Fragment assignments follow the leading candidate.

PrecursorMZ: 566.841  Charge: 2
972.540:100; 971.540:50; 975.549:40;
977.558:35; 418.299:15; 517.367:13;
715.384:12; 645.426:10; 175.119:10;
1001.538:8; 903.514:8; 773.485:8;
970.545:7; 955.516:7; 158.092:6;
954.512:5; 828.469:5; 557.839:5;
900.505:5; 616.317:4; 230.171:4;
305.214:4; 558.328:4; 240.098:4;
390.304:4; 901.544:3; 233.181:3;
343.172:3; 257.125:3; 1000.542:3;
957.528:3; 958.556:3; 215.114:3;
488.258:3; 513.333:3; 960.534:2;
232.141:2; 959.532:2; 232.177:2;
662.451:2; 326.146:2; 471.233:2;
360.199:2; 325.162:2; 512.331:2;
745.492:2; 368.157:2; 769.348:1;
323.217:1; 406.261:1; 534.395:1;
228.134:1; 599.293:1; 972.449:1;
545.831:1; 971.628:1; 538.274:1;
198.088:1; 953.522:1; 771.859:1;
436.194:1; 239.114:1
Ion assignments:
175.119,y1
232.141,y2
360.199,y3
488.258,y4
616.317,y5
715.384,y6
418.299,b1
517.367,b2
645.426,b3
773.485,b4
901.544,b5
958.556,b6
158.092,y1-NH3
215.114,y2-NH3
343.172,y3-NH3
471.233,y4-NH3
599.293,y5-NH3
390.304,a1
745.492,a4
557.839,parent-H2O++
558.328,parent-NH3++
305.214,intact tag
Suggested sequence: (+304.21)-LVQQQGR (high, 99%)
PTMs: a TMTpro tag on the N-terminus; Molecular formula: C42[13C]7H86N14[15N]2O14; Calculated monoisotopic mass: 1131.6685 Da; Intensity explained: 26%; Bond coverage: 6 of 6; Residues the ladder does not order: none

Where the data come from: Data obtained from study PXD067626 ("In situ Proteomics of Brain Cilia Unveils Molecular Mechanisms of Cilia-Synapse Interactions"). The sample analysed here came from Mus musculus. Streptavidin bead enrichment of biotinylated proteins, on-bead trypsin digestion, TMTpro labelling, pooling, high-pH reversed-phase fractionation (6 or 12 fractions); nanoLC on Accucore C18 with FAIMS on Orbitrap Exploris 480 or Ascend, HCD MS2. The sample: extract: streptavidin-enriched biotinylated proteins; fraction: fraction 7. Proteolysis was carried out with trypsin. Fragmentation type: HCD.